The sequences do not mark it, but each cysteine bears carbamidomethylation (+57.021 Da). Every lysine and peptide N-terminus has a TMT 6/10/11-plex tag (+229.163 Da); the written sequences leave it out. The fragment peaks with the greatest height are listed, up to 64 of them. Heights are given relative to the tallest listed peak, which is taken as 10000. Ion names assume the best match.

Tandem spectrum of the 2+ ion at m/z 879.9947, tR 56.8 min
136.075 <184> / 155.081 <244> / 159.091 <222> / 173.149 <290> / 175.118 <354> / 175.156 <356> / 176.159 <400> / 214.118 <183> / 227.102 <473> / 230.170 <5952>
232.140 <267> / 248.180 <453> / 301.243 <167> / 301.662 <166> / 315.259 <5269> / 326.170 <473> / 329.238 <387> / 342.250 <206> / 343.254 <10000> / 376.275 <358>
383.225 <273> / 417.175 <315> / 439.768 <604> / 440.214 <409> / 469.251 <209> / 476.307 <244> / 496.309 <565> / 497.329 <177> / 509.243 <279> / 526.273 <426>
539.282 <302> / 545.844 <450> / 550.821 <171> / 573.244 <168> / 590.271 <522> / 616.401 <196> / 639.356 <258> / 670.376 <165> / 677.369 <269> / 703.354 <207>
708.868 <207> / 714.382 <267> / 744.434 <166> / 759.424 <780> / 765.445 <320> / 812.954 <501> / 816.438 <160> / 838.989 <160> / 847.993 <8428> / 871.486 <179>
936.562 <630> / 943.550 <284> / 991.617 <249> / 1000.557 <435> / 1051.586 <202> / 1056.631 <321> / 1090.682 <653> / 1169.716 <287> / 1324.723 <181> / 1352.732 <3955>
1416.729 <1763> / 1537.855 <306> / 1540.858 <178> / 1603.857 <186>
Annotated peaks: b1 343.254 | precursor-CH4SO^2+ 847.993 | whole tag 230.170 | a1 315.259 | y14-CH4SO 1352.732 | y14 1416.729 | b5 759.424 | y10-CH4SO 936.562 | y6 590.271 | y10 1000.557 | y6-CH4SO 526.273 | y1 175.118 | b8 1056.631 | int(PGFD) 417.175 | b9 1169.716 | b7 943.550 | y2 232.140 | y7-CH4SO 639.356 | int(PG) 155.081 | y5-CH4SO 469.251 | y7 703.354 | y14^2+ 708.868 | y11-CH4SO 1051.586 | precursor-NH3^2+ 871.486 | b3 497.329 | y6-NH3 573.244 | y8 816.438
ID: IPGFDALLLGPGM(+15.99)GR
Assignment confidence: near certain, 99%
PTMs: oxidation on M13; Molecular formula: C77[13C]4H132N19[15N]O21S; Calculated monoisotopic mass: 1757.9701 Da; Mass error: +2.7 ppm; Cleavages seen: 8 of 14; Observed mass: 1757.975 Da; Residues whose order the peaks leave open: P2-G3, F4-D5, A6-L7, G10-M13

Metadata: Sample from Oceanidesulfovibrio marinus. The protease here was trypsin. Setup: Q Exactive Plus, HCD.